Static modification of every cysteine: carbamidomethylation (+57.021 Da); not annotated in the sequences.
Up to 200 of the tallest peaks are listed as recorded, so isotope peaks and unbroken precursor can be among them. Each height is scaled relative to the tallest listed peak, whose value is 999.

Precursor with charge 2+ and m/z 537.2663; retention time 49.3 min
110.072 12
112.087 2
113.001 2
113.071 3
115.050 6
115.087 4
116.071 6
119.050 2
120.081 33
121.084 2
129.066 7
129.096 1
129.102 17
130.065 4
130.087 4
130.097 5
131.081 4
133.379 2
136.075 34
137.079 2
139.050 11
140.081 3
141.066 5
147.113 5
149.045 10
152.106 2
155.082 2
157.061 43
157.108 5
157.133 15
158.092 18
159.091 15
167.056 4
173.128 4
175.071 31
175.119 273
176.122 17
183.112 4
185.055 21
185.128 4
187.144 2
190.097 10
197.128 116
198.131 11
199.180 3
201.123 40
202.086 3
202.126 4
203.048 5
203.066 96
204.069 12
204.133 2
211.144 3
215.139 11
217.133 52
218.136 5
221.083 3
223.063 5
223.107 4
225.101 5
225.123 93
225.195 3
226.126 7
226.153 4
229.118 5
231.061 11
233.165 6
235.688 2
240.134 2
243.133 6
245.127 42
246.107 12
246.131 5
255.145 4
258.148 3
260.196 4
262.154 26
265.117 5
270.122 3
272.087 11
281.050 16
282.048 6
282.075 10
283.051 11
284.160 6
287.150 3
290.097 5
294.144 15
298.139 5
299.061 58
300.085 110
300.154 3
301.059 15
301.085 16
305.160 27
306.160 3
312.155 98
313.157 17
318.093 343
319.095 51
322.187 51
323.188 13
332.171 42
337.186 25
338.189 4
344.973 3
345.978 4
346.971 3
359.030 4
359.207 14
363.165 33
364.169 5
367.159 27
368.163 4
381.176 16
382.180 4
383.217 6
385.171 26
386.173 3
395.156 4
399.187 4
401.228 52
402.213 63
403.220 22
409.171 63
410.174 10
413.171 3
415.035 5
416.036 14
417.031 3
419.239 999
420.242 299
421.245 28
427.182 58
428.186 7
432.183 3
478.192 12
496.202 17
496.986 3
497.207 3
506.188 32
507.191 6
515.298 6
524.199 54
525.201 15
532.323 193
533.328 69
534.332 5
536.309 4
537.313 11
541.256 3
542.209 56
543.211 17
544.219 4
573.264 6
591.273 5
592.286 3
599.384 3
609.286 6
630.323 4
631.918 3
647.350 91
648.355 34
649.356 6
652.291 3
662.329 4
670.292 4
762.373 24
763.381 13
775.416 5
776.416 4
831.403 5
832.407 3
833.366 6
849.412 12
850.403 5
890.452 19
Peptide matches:
1. (-17.03)-QLSDDIPFR: 0.99
Modifications: cyclisation to pyroglutamate on the N-terminus
Calculated monoisotopic mass: 1072.5189 Da
Mass error: -0.8 ppm
Intensity explained: 78%
Observed mass: 1072.518 Da
Residues whose order the peaks leave open: Q1-L2
Assigned peaks: 112.087 [immonium R-NH3] | 120.081 [immonium F] | 121.084 [immonium F isotope] | 157.108 [y1-H2O] | 158.092 [y1-NH3] | 173.128 [internal LS-CO] | 175.071 [internal SD-CO] | 175.119 [y1] | 176.122 [y1 isotope] | 183.112 [internal LS-H2O] | 185.055 [internal SD-H2O] | 197.128 [a2] | 198.131 [a2 isotope] | 201.123 [internal LS] | 202.126 [internal LS isotope] | 203.066 [internal SD] | 204.069 [internal SD isotope] | 211.144 [internal IP] | 217.133 [internal PF-CO] | 218.136 [internal PF-CO isotope] | 225.123 [b2] | 226.126 [b2 isotope] | 229.118 [internal DI] | 231.061 [internal DD] | 245.127 [internal PF] | 246.131 [internal PF isotope] | 284.160 [a3] | 294.144 [b3-H2O] | 305.160 [y2-NH3] | 312.155 [b3] | 313.157 [b3 isotope] | 318.093 [internal SDD] | 319.095 [internal SDD isotope] | 322.187 [y2] | 323.188 [y2 isotope] | 399.187 [a4] | 401.228 [y3-H2O] | 402.213 [y3-NH3] | 403.220 [y3-NH3 isotope] | 409.171 [b4-H2O] | 410.174 [b4-H2O isotope] | 419.239 [y3] | 420.242 [y3 isotope] | 421.245 [y3 2nd isotope] | 427.182 [b4] | 428.186 [b4 isotope] | 515.298 [y4-NH3] | 524.199 [b5-H2O] | 525.201 [b5-H2O isotope] | 532.323 [y4] | 533.328 [y4 isotope] | 534.332 [y4 2nd isotope] | 542.209 [b5] | 543.211 [b5 isotope] | 544.219 [b5 2nd isotope] | 630.323 [y5-NH3] | 647.350 [y5] | 648.355 [y5 isotope] | 649.356 [y5 2nd isotope] | 762.373 [y6] | 763.381 [y6 isotope] | 831.403 [y7-H2O] | 832.407 [y7-H2O isotope] | 849.412 [y7]

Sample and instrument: The origin of the sample is Homo sapiens. For these spectra the fragmentation method was HCD.